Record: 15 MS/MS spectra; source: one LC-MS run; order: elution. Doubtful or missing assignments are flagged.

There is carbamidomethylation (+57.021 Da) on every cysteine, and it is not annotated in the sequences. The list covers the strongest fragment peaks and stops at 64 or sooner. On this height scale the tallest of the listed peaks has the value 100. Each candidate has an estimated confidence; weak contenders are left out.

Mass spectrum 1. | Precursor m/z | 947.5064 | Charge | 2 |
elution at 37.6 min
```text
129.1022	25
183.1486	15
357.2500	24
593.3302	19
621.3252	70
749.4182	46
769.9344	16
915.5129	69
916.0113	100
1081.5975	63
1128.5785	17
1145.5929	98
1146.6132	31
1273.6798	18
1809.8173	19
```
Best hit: KYTEVKPALQNM(ox)VSAAK (prob. 60%)
Measured neutral mass: 1892.998 Da
Labelled peaks: {"y1-H2O": 129.10, "a5": 593.33, "b5": 621.33, "b6": 749.42, "prec-CH4SO++": 915.51, "prec-CH4SO++ isotope": 916.01, "y11-CH4SO": 1081.60, "y11-NH3": 1128.58, "y11": 1145.59, "y12": 1273.68}

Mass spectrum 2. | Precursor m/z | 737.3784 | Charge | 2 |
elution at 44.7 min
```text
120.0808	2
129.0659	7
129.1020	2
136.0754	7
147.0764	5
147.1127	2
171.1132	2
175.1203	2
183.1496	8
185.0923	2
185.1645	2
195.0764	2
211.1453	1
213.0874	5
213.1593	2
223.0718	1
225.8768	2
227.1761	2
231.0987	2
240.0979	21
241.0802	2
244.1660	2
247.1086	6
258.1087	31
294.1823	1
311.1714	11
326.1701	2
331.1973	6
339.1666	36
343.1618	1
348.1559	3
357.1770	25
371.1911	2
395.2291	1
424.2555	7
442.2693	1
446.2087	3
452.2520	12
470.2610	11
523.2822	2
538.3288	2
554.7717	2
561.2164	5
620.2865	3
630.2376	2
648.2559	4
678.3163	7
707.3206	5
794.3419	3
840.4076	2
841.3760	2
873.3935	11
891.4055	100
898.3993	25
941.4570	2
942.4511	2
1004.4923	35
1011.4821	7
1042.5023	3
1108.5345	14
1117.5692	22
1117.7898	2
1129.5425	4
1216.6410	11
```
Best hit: EQVIM(ox)HHLTGHR (prob. 50%)
Measured neutral mass: 1472.742 Da
Labelled peaks: {"y1": 175.12, "int. VI-CO": 185.16, "int. VI": 213.16, "b2-H2O": 240.10, "b2-NH3": 241.08, "b2": 258.11, "b3-H2O": 339.17, "b3": 357.18, "a4": 442.27, "b7++": 446.21, "b4-H2O": 452.25, "b4": 470.26, "y7-NH3": 840.41, "b7-H2O": 873.39, "b7": 891.41, "b8": 1004.49, "y9": 1117.57, "y10": 1216.64}

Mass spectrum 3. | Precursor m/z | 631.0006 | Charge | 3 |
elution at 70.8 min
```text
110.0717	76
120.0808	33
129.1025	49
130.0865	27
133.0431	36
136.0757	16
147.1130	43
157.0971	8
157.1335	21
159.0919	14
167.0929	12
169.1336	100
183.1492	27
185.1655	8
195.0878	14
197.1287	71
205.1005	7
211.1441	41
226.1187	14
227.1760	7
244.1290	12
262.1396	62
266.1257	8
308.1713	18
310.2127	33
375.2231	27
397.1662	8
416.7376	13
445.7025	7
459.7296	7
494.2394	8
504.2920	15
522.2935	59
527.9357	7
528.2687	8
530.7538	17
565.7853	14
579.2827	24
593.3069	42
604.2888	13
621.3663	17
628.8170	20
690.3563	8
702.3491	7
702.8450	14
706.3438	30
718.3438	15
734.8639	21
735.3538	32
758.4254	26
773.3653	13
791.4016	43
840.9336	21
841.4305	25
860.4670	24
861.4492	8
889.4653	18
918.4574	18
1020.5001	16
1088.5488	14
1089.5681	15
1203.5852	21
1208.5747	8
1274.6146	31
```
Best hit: IPVLGHADGICHVFIDK (prob. 99%)
Modifications: only the fixed ones; Precursor mass error: -1.2 ppm; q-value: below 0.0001; Measured neutral mass: 1889.980 Da
Labelled peaks: {"immonium H": 110.07, "immonium F": 120.08, "y1-H2O": 129.10, "y1-NH3": 130.09, "immonium C(cam)": 133.04, "y1": 147.11, "int. GH-CO": 167.09, "int. PV-CO": 169.13, "a2": 183.15, "int. GH": 195.09, "int. PV": 197.13, "b2": 211.14, "y2-H2O": 244.13, "y2": 262.14, "int. GHA": 266.13, "int. LGH": 308.17, "b3": 310.21, "y3": 375.22, "int. CHV": 397.17, "y7++": 459.73, "int. PVLGH": 504.29, "y4": 522.29, "y14+++": 527.94, "y14+++ isotope": 528.27, "y16+++": 593.31, "y5": 621.37, "y11-H2O++": 628.82, "y12++": 706.34, "y13++": 734.86, "y6": 758.43, "y14++": 791.40, "y15++": 840.93, "y15++ isotope": 841.43, "b9": 860.47, "y16++": 889.47, "y7": 918.46, "y9": 1088.55, "y10": 1203.59, "y11": 1274.61}

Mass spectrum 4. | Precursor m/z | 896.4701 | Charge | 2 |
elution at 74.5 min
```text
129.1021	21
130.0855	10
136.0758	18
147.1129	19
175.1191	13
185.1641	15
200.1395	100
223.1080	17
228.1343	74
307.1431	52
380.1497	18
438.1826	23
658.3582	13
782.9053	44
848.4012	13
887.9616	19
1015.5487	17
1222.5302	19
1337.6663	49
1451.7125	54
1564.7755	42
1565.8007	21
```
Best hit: NILNGTVFREPIMCK (prob. 99%)
Modifications: only the fixed ones; Precursor mass error: +4.7 ppm; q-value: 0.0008; Measured neutral mass: 1790.926 Da
Labelled peaks: {"y1-H2O": 129.10, "y1-NH3": 130.09, "y1": 147.11, "a2": 200.14, "b2": 228.13, "y2": 307.14, "y3": 438.18, "y13++": 782.91, "prec-NH3++": 887.96, "y11": 1337.67, "y12": 1451.71}

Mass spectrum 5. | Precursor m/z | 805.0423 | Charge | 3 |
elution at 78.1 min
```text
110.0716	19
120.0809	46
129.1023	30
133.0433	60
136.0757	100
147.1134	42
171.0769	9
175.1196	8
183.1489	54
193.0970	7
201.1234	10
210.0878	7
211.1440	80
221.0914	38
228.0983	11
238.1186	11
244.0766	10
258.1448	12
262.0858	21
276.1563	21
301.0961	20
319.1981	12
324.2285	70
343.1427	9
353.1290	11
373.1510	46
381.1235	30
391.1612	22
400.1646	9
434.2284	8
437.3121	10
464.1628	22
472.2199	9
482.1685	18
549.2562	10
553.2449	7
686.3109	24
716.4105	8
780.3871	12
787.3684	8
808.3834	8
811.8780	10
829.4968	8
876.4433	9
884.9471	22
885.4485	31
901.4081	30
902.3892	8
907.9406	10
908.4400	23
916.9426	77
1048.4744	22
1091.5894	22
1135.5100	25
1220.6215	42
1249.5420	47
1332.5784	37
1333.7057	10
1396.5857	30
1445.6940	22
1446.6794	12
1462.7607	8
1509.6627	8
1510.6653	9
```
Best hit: YGCTVPLLLM(ox)NSFNTHDDTAK (prob. 99%)
Modifications: oxidation on M10; Precursor mass error: -1.6 ppm; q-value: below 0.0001; Measured neutral mass: 2412.105 Da
Labelled peaks: {"immonium H": 110.07, "immonium F": 120.08, "y1-H2O": 129.10, "immonium C(cam)": 133.04, "immonium Y": 136.08, "y1": 147.11, "int. PL-CO": 183.15, "a2": 193.10, "y2-NH3": 201.12, "int. PL": 211.14, "b2": 221.09, "int. CT-H2O": 244.08, "int. CT": 262.09, "y3": 319.20, "int. PLL": 324.23, "a3": 353.13, "b3": 381.12, "y4": 434.23, "int. PLLL": 437.31, "b4-H2O": 464.16, "b4": 482.17, "y5": 549.26, "y6": 686.31, "y7": 787.37, "y14++": 811.88, "y16-CH4SO++": 884.95, "y16-CH4SO++ isotope": 885.45, "y8": 901.41, "y16-H2O++": 907.94, "y16-NH3++": 908.44, "y16++": 916.94, "y9": 1048.47, "y10": 1135.51, "y11": 1249.54, "y12-CH4SO": 1332.58, "y12": 1396.59, "y13": 1509.66, "y13 isotope": 1510.67}

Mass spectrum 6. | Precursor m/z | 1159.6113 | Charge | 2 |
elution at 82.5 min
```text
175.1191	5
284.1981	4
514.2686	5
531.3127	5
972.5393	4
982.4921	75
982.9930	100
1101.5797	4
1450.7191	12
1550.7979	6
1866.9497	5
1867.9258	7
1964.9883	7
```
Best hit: LIGAPPGYVGYEEGGQLTEIVR (prob. 90%)
Modifications: none; Precursor mass error: +5.4 ppm; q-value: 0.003; Measured neutral mass: 2317.208 Da
Labelled peaks: {"y1": 175.12, "b3": 284.20, "int. PPGYV": 514.27, "y9": 972.54, "y18++": 982.49, "y18++ isotope": 982.99, "y10": 1101.58, "y13": 1450.72, "y17": 1866.95}

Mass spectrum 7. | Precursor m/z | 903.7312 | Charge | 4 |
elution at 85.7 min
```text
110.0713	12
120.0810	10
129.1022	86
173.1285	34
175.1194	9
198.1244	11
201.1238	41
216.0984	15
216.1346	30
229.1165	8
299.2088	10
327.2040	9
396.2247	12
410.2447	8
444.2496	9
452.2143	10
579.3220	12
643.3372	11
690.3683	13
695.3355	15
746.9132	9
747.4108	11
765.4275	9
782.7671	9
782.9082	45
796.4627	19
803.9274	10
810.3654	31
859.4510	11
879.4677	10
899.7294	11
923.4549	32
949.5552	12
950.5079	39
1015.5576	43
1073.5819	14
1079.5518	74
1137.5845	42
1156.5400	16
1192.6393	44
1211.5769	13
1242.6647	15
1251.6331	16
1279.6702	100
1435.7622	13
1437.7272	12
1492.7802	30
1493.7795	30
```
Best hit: SKLDAQPELFIHIVPDKTNNTLTIIDSGVGM(ox)TK (prob. 90%)
Modifications: oxidation on M31; Precursor mass error: +1.1 ppm; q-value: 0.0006; Measured neutral mass: 3610.896 Da
Labelled peaks: {"immonium H": 110.07, "immonium F": 120.08, "y1-H2O": 129.10, "b2-H2O": 198.12, "b2": 216.13, "b4": 444.25, "y4": 452.21, "b6": 643.34, "b12++": 690.37, "y7": 695.34, "b13++": 746.91, "b13++ isotope": 747.41, "y8": 810.37, "b23+++": 859.45, "y9": 923.45, "y11-CH4SO": 1073.58, "y11": 1137.58, "b11": 1242.66, "b23-H2O++": 1279.67, "b27-H2O++": 1493.78}

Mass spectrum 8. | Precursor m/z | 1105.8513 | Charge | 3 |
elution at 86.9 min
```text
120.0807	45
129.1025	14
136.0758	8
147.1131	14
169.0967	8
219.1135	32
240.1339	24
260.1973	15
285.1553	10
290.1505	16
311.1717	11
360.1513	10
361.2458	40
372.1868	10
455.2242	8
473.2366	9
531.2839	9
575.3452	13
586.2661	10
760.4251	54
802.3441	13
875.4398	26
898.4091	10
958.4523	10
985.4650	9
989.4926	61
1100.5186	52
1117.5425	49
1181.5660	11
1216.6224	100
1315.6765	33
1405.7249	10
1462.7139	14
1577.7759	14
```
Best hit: TSNGLMNTLATDGANNYDFVVQNDGQDVTLK (prob. 90%)
Modifications: none; Precursor mass error: -1.2 ppm; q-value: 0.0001; Measured neutral mass: 3314.532 Da
Labelled peaks: {"immonium F": 120.08, "y1-H2O": 129.10, "immonium Y": 136.08, "y1": 147.11, "y2": 260.20, "int. NGL": 285.16, "b4": 360.15, "y3": 361.25, "int. SNGL": 372.19, "b5-H2O": 455.22, "b5": 473.24, "y5": 575.35, "b6-H2O": 586.27, "y7": 760.43, "b8-NH3": 802.34, "y8": 875.44, "b10-H2O": 985.47, "y9": 989.49, "y10-NH3": 1100.52, "y10": 1117.54, "y11": 1216.62, "y12": 1315.68, "y14": 1577.78}

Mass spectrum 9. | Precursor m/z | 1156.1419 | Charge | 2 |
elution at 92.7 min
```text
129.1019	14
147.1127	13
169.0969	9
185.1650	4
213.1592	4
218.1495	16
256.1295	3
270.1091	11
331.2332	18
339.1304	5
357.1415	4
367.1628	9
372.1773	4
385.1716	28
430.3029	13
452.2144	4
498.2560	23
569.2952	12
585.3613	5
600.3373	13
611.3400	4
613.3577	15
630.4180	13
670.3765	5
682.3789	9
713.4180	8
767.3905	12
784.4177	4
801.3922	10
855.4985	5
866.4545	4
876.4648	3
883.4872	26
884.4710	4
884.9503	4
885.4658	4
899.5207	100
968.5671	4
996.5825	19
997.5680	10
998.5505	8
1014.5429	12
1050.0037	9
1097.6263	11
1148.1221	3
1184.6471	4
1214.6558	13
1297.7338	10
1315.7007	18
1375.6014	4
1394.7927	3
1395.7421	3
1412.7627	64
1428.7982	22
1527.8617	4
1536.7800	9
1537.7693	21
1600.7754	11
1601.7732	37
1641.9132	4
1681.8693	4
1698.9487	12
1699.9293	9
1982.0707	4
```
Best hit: KLEELGNVLTSLDPGDSIVIAK (prob. 99%)
Modifications: none; Precursor mass error: +0.4 ppm; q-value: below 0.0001; Measured neutral mass: 2310.269 Da
Labelled peaks: {"y1-H2O": 129.10, "y1": 147.11, "int. VL-CO": 185.17, "int. VL": 213.16, "y2": 218.15, "int. DPG": 270.11, "y3": 331.23, "int. PGDS": 357.14, "int. LEE": 372.18, "y4": 430.30, "int. PGDSIV": 569.30, "a5": 585.36, "b5": 613.36, "y6": 630.42, "b6": 670.38, "b7-NH3": 767.39, "b7": 784.42, "a8": 855.50, "b8-NH3": 866.45, "b8": 883.49, "b17++": 884.95, "y9": 899.52, "b9": 996.58, "y10": 1014.54, "b10": 1097.63, "b11": 1184.65, "y12": 1214.66, "b12": 1297.73, "y13": 1315.70, "b13-NH3": 1395.74, "b13": 1412.76, "y14": 1428.80, "y15": 1527.86, "y16": 1641.91, "b16": 1681.87}

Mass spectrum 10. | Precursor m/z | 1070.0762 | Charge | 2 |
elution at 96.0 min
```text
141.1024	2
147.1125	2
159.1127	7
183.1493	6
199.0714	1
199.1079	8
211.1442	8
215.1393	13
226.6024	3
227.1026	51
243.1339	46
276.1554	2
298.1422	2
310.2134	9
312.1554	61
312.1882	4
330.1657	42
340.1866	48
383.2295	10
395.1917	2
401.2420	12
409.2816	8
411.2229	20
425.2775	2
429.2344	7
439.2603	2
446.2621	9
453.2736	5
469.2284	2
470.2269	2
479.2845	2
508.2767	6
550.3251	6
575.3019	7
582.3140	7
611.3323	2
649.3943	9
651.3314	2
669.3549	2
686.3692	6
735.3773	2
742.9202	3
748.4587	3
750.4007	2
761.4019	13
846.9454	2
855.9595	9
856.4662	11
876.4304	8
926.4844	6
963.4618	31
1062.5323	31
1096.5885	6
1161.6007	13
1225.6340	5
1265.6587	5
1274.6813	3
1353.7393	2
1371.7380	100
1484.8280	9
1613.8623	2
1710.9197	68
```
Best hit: IESVPELPLVVSDSVEGIEK (prob. 99%)
Modifications: none; Precursor mass error: +0.9 ppm; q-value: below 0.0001; Measured neutral mass: 2138.138 Da
Labelled peaks: {"y1": 147.11, "int. LP-CO": 183.15, "int. PE-CO": 199.11, "int. LP": 211.14, "a2": 215.14, "int. PE": 227.10, "b2": 243.13, "y2": 276.16, "int. PLV": 310.21, "b3-H2O": 312.16, "b3": 330.17, "int. PEL": 340.19, "a4": 401.24, "int. PLVV": 409.28, "b4-H2O": 411.22, "b4": 429.23, "y4": 446.26, "int. ELPL": 453.27, "b5-H2O": 508.28, "int. PELPL": 550.33, "y5": 575.30, "int. PELPLV": 649.39, "y13++": 686.37, "y14++": 742.92, "b7-H2O": 750.40, "y7": 761.40, "y16++": 855.96, "y16++ isotope": 856.47, "y8": 876.43, "y9": 963.46, "y10": 1062.53, "y11": 1161.60, "y12": 1274.68, "y13-H2O": 1353.74, "y13": 1371.74, "y14": 1484.83, "y15": 1613.86, "y16": 1710.92}

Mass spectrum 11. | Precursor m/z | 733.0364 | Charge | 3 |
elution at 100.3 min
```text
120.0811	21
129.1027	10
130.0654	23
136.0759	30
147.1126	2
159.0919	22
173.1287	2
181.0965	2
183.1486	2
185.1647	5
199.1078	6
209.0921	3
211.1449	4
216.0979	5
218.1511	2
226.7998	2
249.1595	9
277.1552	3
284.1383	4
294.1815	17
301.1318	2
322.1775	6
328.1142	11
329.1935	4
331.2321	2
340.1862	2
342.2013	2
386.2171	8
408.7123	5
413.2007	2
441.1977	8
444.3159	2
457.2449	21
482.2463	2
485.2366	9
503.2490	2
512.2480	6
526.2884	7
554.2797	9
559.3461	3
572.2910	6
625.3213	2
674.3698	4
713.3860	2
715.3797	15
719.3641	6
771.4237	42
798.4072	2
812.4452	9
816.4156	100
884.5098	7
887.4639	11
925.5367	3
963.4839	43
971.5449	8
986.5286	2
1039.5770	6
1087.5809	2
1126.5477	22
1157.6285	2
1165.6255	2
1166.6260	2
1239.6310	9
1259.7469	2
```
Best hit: NTNGSQFFITTVATPWLDGK (prob. 90%)
Modifications: none; Precursor mass error: +1.0 ppm; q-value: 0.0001; Measured neutral mass: 2196.087 Da
Labelled peaks: {"immonium F": 120.08, "y1-H2O": 129.10, "y1": 147.11, "immonium W": 159.09, "b2": 216.10, "y7++": 408.71, "int. PWLD": 512.25, "y6": 715.38, "y7-H2O": 798.41, "y7": 816.42, "y8": 887.46, "y9": 986.53, "y10": 1087.58}
Likely co-fragmented peptide: IKENLDVLNWSIPDDLLAK (3+, m/z 732.74): y2 218.15, y3 331.23, y4 444.32, y5 559.35, y6 674.37, b6 713.39, y7 771.42, b7 812.45, y8 884.51, b8 925.54, y9 971.54, b9 1039.58

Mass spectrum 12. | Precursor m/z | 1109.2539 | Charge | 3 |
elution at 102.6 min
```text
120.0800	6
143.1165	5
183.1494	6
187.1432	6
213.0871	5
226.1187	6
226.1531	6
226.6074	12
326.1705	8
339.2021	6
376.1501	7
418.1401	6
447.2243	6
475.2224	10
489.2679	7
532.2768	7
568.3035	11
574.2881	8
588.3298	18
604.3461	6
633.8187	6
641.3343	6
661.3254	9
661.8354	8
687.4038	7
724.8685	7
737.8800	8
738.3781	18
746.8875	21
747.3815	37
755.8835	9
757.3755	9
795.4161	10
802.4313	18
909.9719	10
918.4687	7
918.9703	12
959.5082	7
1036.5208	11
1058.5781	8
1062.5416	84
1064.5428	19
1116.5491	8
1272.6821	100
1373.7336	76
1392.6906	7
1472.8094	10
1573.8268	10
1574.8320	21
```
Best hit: QPLGPKPGFMVEGATLETVTPIPYDVVNDLK (prob. 90%)
Modifications: none; Precursor mass error: +2.5 ppm; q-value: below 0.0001; Measured neutral mass: 3324.740 Da
Labelled peaks: {"immonium F": 120.08, "b2": 226.12, "int. PK": 226.15, "b3": 339.20, "int. PYD": 376.15, "y4": 489.27, "b11-NH3++": 568.30, "int. PYDVV": 574.29, "y5": 588.33, "b6-NH3": 604.35, "b12++": 641.33, "b13-NH3++": 661.33, "y6": 687.40, "b15-H2O++": 746.89, "b15-NH3++": 747.38, "b15++": 755.88, "y7": 802.43, "b18-H2O++": 918.47, "b18-NH3++": 918.97, "b10-NH3": 1036.52, "y9": 1062.54, "y11": 1272.68, "y12": 1373.73, "b14-NH3": 1392.69, "y13": 1472.81, "y14": 1573.83}

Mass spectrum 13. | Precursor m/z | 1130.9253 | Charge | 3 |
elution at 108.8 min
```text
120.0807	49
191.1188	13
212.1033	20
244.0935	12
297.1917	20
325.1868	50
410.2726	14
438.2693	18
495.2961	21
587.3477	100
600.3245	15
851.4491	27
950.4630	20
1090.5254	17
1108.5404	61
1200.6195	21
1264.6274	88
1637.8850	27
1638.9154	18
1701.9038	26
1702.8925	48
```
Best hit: IVSLFAEQNELQFAVPGGLIGVGTTM(ox)DPTLTR (prob. 60%)
Measured neutral mass: 3389.754 Da
Labelled peaks: {"immonium F": 120.08, "int. PGG": 212.10, "int. NE": 244.09, "int. AVPG": 325.19, "int. PGGLIG": 495.30, "y5": 587.35, "y17++": 851.45, "y8": 950.46, "y10-H2O": 1090.53, "y10": 1108.54, "y12": 1264.63, "y17-CH4SO": 1637.89, "y17": 1701.90}

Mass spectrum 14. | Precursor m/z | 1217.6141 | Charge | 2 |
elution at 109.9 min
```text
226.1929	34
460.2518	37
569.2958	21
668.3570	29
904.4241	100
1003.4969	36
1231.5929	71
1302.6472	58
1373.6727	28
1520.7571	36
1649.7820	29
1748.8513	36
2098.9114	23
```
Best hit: LGSEVTVVEFAADIVPTMDGEVR (prob. 90%)
Modifications: none; Precursor mass error: +1.6 ppm; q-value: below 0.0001; Measured neutral mass: 2433.214 Da
Labelled peaks: {"y4": 460.25, "b6-H2O": 569.30, "b7-H2O": 668.36, "y8": 904.42, "y9": 1003.50, "y11": 1231.59, "y12": 1302.65, "y13": 1373.67, "y14": 1520.76, "y15": 1649.78, "y16": 1748.85}

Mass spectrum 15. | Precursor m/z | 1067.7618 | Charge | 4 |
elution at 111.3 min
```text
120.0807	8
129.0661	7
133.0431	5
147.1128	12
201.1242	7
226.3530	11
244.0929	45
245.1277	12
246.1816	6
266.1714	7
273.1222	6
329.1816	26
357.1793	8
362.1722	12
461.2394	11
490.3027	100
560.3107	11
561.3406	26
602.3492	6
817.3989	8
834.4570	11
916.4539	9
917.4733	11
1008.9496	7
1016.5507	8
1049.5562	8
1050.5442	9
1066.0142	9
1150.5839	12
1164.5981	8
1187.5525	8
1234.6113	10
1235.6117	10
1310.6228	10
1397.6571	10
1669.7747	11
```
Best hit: GADIPTYVVGVNEQDYSHEIANIISNASCTTNCLAPFVK (prob. 90%)
Modifications: only the fixed ones; Precursor mass error: -0.5 ppm; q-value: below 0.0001; Measured neutral mass: 4267.018 Da
Labelled peaks: {"immonium F": 120.08, "b2": 129.07, "immonium C(cam)": 133.04, "y1": 147.11, "int. IS": 201.12, "b3": 244.09, "int. PF": 245.13, "y2": 246.18, "int. SNA": 273.12, "a4": 329.18, "b4": 357.18, "int. PTY": 362.17, "int. PTYV": 461.24, "y4": 490.30, "int. PTYVV": 560.31, "y5": 561.34, "y7": 834.46, "y9": 1049.56, "y10": 1150.58, "y11": 1310.62, "y12": 1397.66, "y15": 1669.77}

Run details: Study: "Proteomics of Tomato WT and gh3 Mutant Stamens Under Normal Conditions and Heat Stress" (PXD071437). The sample was sourced from Solanum lycopersicum. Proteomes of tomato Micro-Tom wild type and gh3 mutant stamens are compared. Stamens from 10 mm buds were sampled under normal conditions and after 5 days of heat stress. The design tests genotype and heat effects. Experimental condition: strain: Micro-Tom; material: stamens from 10 mm floral buds. The peptides result from digestion with trypsin. Spectra from Q Exactive.